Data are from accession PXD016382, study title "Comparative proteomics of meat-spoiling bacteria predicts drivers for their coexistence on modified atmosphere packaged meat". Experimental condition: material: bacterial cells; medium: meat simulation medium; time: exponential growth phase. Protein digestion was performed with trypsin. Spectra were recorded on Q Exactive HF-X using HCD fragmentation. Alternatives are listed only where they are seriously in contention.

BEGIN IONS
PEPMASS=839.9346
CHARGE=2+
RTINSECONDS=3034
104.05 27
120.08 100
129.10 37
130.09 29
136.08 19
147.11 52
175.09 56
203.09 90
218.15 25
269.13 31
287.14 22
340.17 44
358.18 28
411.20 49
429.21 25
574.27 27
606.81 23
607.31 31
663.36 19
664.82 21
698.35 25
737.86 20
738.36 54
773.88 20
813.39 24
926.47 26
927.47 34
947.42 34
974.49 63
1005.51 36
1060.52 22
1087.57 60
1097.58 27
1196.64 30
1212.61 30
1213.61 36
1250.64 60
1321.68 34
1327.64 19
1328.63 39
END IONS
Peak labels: 147.11 y1 +K | 974.49 y9 | 1087.57 y10 +I | 1250.64 y11 +Y | 1321.68 y12 +A | 287.14 b4 | 358.18 b5 +A | 429.21 b6 +A | 129.10 y1-H2O | 130.09 y1-NH3 | 269.13 b4-H2O | 340.17 b5-H2O | 411.20 b6-H2O | 574.27 b7-H2O | 136.08 Y immonium
Interpretation: AGGTAAYIDAENALDVK (prob. 0.90)
PTMs: none; Monoisotopic mass: 1677.8210 Da; Intensity explained: 40%; Backbone bonds with an ion: 6 of 16; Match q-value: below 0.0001; Precursor neutral mass: 1677.855 Da; Order not shown by the fragments: A1-T4, D9-V16